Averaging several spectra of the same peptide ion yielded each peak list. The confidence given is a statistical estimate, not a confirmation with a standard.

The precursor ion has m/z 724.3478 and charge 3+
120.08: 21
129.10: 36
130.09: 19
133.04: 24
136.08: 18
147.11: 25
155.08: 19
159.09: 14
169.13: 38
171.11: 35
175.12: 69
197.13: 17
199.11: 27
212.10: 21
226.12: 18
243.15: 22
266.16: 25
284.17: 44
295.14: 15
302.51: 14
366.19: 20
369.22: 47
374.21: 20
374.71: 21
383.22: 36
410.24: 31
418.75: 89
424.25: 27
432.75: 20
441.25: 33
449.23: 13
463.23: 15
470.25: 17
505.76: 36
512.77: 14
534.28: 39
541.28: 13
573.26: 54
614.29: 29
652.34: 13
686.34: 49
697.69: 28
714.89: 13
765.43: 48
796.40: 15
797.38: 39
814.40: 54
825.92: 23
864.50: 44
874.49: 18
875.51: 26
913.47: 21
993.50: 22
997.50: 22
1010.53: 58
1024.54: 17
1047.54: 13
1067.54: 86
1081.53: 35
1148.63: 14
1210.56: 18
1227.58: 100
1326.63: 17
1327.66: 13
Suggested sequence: PTNKPNLVC(cam)GPVQIC(ph)WHK, probability 0.99
Molecular formula: C93H148N27O27PS2
Backbone bonds with an ion: 10 of 17
Order taken from the database: P1-T2, N3-K4, P5-N6, P11-C15
Matched peaks:
120.08: 21 ?
129.10: 36 y1-H2O
130.09: 19 y1-NH3
133.04: 24 imm C(cam)
136.08: 18 ?
147.11: 25 y1
155.08: 19 ?
159.09: 14 imm W
169.13: 38 ?
171.11: 35 a2
175.12: 69 ?
197.13: 17 ?
199.11: 27 b2
212.10: 21 ?
226.12: 18 ?
243.15: 22 ?
266.16: 25 y2-H2O
284.17: 44 y2
295.14: 15 b3-H2O
302.51: 14 ?
366.19: 20 ?
369.22: 47 ?
374.21: 20 b7-H2O++
374.71: 21 b7-NH3++
383.22: 36 b7++
410.24: 31 ?
418.75: 89 ?
424.25: 27 int PNLV
432.75: 20 b8++
441.25: 33 b4
449.23: 13 ?
463.23: 15 ?
470.25: 17 y3
505.76: 36 ?
512.77: 14 b9++
534.28: 39 ?
541.28: 13 b10++
573.26: 54 ?
614.29: 29 ?
652.34: 13 b6
686.34: 49 ?
697.69: 28 ?
714.89: 13 ?
765.43: 48 b7
796.40: 15 ?
797.38: 39 ?
814.40: 54 ?
825.92: 23 ?
864.50: 44 b8
874.49: 18 ?
875.51: 26 ?
913.47: 21 ?
993.50: 22 ?
997.50: 22 ?
1010.53: 58 ?
1024.54: 17 ?
1047.54: 13 ?
1067.54: 86 ?
1081.53: 35 ?
1148.63: 14 ?
1210.56: 18 ?
1227.58: 100 ?
1326.63: 17 ?
1327.66: 13 ?

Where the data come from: The sample originates from Escherichia coli. Fragmentation method: HCD.